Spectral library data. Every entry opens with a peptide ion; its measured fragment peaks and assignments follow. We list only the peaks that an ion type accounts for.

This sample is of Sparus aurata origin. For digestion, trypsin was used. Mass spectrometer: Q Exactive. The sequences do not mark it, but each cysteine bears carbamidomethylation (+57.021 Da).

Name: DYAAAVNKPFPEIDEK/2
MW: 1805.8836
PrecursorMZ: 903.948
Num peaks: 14
129.10 41 y1-18
136.08 32 imm Y
227.10 37 int(PE)
251.10 73 a2
258.14 68 y2-18
276.16 47 y2
279.10 94 b2
350.14 100 b3
391.18 39 y3
421.17 86 b4
492.21 75 b5
730.36 87 y6
974.48 75 y8
1216.63 38 y10
How sure: 0.99

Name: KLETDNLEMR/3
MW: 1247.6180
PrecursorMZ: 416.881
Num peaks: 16
87.06 24 imm N
88.04 30 imm D
102.05 37 imm E
104.05 54 imm M
112.09 9 imm R-17
158.09 22 y1-17
175.12 75 y1
242.18 11 b2
289.13 12 y2-17
306.16 100 y2
371.23 14 b3
435.20 69 y3
548.28 14 y4
587.30 19 b5
684.31 10 b6-17
701.34 15 b6
How sure: 0.99

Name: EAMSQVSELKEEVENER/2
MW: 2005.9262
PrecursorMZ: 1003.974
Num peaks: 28
173.09 21 a2
175.12 49 y1
198.09 15 int(SQ-18)
201.09 81 b2
216.10 36 int(SQ)
217.08 17 int(SE)
314.12 35 b3-18
332.13 29 b3
347.14 19 int(MSQ)
401.15 16 b4-18
418.20 27 y3
419.16 15 b4
508.24 16 y8-17^2
547.21 26 b5
628.27 28 b6-18
646.31 27 y5
775.36 52 y6
838.41 48 y14^2
903.93 39 y15^2
904.39 87 y7
939.45 29 y16^2
994.96 100 precursor-18^2
1032.49 79 y8
1145.58 97 y9
1274.62 46 y10
1344.63 23 y11-17
1571.76 16 y13-17
1675.81 25 y14
How sure: 0.99

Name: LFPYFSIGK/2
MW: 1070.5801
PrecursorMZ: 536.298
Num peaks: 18
84.08 17 imm K-17
86.10 100 imm L/I
120.08 48 imm F
129.10 22 y1-18
130.09 11 y1-17
136.07 15 imm Y
147.11 19 y1
204.13 4 y2
233.16 21 a2
258.14 3 int(SIG)
261.16 3 b2
404.25 3 y4
406.22 10 y7^2
408.19 3 int(FPY)
495.22 3 int(PYFS)
551.32 7 y5
714.38 6 y6
811.43 8 y7
How sure: 0.99